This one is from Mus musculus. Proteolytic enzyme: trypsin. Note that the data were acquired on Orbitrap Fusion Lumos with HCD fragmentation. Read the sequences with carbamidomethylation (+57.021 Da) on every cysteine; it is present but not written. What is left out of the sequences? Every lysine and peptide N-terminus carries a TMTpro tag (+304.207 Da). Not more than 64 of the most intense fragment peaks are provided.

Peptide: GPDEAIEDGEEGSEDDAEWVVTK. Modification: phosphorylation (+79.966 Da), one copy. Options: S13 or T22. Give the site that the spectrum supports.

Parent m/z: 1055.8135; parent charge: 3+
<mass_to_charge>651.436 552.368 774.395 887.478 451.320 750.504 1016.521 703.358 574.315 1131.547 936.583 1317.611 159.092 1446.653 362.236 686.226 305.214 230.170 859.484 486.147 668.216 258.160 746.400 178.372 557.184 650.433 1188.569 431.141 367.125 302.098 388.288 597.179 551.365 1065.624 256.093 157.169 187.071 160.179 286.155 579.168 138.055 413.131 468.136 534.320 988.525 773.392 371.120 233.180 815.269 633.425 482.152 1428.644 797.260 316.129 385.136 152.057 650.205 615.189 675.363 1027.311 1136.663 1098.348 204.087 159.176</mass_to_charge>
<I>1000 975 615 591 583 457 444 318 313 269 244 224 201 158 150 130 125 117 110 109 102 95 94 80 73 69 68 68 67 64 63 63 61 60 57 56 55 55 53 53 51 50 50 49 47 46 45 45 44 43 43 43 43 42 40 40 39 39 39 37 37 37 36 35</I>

S13 fits y2 at 552.368, y3 at 651.436 and y4 at 750.504; the alternative, T22, fails to. Modification site S13, peptide GPDEAIEDGEEGS(+79.97)EDDAEWVVTK.

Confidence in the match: almost certain
Peaks accounted for:
451.320,y1
552.368,y2
651.436,y3
750.504,y4
936.583,y5
1065.624,y6
1136.663,y7
362.236,b1
574.315,b3
703.358,b4
774.395,b5
887.478,b6
1016.521,b7
1131.547,b8
1188.569,b9
1317.611,b10
1446.653,b11
633.425,y3-H2O
1428.644,b11-H2O
675.363,a4
746.400,a5
859.484,a6
988.525,a7
187.071,int GE
258.160,int WV-CO
286.155,int WV
302.098,int EDG
316.129,int EW
431.141,int EDGE
159.092,imm(W)
305.214,intact tag